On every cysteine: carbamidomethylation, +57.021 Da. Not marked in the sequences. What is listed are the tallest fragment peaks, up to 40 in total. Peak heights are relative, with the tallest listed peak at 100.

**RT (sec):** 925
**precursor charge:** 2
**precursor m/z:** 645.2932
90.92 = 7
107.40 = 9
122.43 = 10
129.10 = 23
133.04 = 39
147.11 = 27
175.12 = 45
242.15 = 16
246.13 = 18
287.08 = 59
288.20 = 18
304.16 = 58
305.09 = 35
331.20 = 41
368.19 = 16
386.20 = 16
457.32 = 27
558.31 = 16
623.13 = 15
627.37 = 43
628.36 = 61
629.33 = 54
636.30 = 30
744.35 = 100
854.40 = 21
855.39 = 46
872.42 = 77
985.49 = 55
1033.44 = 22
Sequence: GSCLQDGGPSPSK (high, 99%)
Mods: only the fixed ones | Chemical formula: C51H84N16O21S | Matched intensity: 62% | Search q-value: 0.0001 | Source protein: Uncharacterized protein (TGME49_292950, A0A125YMU5) | Position in protein: 1264-1276 | Organism: Toxoplasma gondii | Neutral mass: 1288.572 Da | Residues whose order the peaks leave open: G1-C3, G7-S10, P11-S12
Fragment assignments: y1-18 at 129.10, imm C(cam) at 133.04, y1 at 147.11, internal LQ at 242.15, b3-18 at 287.08, b3 at 305.09, y3 at 331.20, y7 at 629.33, p-18^2 at 636.30, y8 at 744.35, y9-18 at 854.40, y9-17 at 855.39, y9 at 872.42, y10 at 985.49

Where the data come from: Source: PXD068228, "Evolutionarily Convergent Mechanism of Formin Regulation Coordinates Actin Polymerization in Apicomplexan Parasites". Species sampled: Toxoplasma gondii ME49. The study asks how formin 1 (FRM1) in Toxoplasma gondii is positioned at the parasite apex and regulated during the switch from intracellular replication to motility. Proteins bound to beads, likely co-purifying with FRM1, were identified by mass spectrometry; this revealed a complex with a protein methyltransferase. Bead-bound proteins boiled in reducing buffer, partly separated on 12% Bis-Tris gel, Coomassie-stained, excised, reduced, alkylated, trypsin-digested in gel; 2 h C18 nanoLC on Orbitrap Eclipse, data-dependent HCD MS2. Sample conditions: strain: ME49; extract: in-gel tryptic digest. The digestion used trypsin. MS instrument: Orbitrap Eclipse.